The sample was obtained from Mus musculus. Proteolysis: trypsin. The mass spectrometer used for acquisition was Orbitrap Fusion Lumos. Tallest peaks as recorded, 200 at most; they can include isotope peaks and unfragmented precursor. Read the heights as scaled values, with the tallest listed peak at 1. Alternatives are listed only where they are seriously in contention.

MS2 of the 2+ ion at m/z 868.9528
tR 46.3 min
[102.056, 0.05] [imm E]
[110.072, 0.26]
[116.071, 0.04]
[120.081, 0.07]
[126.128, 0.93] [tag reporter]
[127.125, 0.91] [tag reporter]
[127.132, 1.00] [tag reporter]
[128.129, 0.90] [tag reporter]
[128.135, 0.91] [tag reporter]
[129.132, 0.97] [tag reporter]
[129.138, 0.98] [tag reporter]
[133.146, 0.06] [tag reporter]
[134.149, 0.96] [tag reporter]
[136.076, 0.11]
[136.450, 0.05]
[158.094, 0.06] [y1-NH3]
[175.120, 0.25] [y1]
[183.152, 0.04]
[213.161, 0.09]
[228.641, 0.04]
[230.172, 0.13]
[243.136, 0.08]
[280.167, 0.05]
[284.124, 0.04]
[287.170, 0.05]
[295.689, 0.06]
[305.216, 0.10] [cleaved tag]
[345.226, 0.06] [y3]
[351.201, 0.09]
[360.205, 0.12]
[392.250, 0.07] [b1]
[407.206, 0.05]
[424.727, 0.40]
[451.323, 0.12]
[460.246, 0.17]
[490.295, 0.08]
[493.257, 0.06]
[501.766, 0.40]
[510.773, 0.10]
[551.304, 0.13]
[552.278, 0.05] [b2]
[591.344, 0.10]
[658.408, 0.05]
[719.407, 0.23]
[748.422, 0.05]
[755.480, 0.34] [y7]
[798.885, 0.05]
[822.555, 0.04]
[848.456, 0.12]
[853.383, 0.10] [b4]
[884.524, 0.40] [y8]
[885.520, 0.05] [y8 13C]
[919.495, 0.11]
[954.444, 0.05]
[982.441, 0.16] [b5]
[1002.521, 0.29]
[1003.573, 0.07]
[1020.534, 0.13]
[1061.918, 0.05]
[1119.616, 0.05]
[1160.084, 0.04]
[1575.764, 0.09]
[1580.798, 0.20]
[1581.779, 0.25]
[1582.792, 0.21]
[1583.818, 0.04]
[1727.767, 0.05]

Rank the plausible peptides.
(+304.21)-SC(+57.02)WDEPLSIAVR
Match confidence: 99%

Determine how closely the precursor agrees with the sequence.
Error +1.3 ppm vs. calculated m/z 868.9517.